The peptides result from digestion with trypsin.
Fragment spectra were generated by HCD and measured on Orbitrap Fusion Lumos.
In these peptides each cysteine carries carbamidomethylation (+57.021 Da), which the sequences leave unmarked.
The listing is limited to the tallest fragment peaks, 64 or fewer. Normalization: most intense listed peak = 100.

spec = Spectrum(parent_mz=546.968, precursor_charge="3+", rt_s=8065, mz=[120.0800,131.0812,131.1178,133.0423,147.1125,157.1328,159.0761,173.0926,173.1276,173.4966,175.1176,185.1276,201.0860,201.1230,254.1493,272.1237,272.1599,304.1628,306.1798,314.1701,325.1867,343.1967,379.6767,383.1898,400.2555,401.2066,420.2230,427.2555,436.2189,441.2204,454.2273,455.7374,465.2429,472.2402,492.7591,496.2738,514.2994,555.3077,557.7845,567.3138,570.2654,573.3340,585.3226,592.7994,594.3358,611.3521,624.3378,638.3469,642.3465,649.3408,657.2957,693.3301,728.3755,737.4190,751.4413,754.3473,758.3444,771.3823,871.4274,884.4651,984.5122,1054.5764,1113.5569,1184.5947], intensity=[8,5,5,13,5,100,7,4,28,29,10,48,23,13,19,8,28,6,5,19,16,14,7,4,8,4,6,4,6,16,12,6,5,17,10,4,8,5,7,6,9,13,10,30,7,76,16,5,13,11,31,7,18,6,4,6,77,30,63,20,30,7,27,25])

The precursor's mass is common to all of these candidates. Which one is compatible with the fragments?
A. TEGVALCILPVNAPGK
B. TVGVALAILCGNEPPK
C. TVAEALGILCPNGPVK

TVAEALGILCPNGPVK, candidate C. Match counts for b and y ions: 2 for A, 2 for B and 14 for C.

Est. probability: 0.99
Fragment ions:
133.04 C(cam) immonium
147.11 y1
173.13 a2
201.12 b2
254.15 b3-H2O
272.12 int. AEA
272.16 b3
306.18 y6^2
314.17 int. EAL
383.19 b4-H2O
400.26 y4
401.21 b4
454.23 b5-H2O
465.24 int. PNGPV
472.24 b5
514.30 y5
567.31 b6-H2O
585.32 b6
611.35 y6
624.34 b7-H2O
642.35 b7
737.42 b8-H2O
754.35 y7-NH3
771.38 y7
884.47 y8
1054.58 y10
Apparently also in the isolation window: ALSAIAELLTSEHER, charge 3, m/z 547.29; its peaks: y1 175.12, b2 185.13, y2 304.16, b4 343.20, y3 441.22, y4 570.27, y5 657.30, y6 758.34, y7 871.43, y8 984.51, y9 1113.56, y10 1184.59